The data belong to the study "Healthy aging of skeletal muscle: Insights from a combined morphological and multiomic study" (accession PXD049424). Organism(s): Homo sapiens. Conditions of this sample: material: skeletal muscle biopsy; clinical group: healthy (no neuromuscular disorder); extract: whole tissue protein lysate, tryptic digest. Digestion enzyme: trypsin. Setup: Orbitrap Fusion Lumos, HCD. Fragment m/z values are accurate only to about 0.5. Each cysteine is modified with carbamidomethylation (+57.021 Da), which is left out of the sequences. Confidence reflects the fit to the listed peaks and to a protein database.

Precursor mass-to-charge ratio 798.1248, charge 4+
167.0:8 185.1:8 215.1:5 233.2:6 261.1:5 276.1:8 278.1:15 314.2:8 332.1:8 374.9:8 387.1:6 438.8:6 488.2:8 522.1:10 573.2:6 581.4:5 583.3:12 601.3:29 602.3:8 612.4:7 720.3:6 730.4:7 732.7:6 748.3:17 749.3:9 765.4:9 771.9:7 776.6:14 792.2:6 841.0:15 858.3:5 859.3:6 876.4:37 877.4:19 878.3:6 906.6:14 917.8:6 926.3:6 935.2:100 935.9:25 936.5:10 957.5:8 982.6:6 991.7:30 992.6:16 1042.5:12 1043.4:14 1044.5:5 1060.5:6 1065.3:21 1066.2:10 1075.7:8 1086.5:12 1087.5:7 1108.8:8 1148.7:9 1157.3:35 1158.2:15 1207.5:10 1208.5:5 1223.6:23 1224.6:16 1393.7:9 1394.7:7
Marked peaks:
278.1: y2 +MK
957.5: y8
1086.5: y9 +E
1223.6: y10 +H
612.4: y10++
1393.7: y12 +GI
776.6: y14++ +SA
841.0: y15++ +E
906.6: y16++ +M
935.2: y17++ +G
991.7: y18++ +I
1065.3: y19++ +F
1108.8: y20++ +S
1157.3: y21++ +P
387.1: b3 +CPE
488.2: b4 +T
601.3: b5 +L
748.3: b6 +F
876.4: b7 +Q
1060.5: b9 +PS
1207.5: b10 +F
261.1: y2-NH3
982.6: y18-H2O++
583.3: b5-H2O
730.4: b6-H2O
858.3: b7-H2O
859.3: b7-NH3
1042.5: b9-H2O
573.2: a5
720.3: a6
602.3: b5 13C
749.3: b6 13C
877.4: b7 13C
1087.5: y9 13C
1224.6: y10 13C
1394.7: y12 13C
Peptide candidates:
  CPETLFQPSFIGMESAGIHETTYNSIMK with an M+1 precursor, probability 90%
Modified residues: only the fixed ones
Chemical formula: C140H214N34O45S3
Calculated mass: 3187.4664 Da
Backbone bonds with an ion: 17 of 27
Stretches of unproven order: C1-E3, S15-A16, G17-I18, T21-I26, M27-K28